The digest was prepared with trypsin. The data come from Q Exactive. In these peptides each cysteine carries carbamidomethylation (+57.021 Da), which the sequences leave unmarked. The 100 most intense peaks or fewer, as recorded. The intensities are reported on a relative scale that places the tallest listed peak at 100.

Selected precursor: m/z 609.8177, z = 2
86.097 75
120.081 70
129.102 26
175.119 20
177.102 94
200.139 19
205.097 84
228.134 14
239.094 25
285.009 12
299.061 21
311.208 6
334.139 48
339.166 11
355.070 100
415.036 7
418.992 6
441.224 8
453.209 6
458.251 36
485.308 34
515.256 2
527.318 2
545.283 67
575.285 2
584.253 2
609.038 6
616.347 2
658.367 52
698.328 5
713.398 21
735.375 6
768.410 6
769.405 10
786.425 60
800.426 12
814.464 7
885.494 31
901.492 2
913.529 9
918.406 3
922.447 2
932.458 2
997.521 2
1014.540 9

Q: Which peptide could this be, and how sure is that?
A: GFEVQLSPWR
Confidence: high, 99%

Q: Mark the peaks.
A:
y1 +R: 175.12
y3 +PW: 458.25
y4 +S: 545.28
y5 +L: 658.37
y6 +Q: 786.43
y7 +V: 885.49
y8 +E: 1014.54
b2 +GF: 205.10
b3 +E: 334.14
y3-NH3: 441.22
y6-H2O: 768.41
y6-NH3: 769.41
a2: 177.10
internal VQ-CO: 200.14
internal VQ: 228.13
imm. L/I: 86.10
imm. F: 120.08

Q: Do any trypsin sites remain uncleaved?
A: None were missed.

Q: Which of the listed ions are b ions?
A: b2 and b3.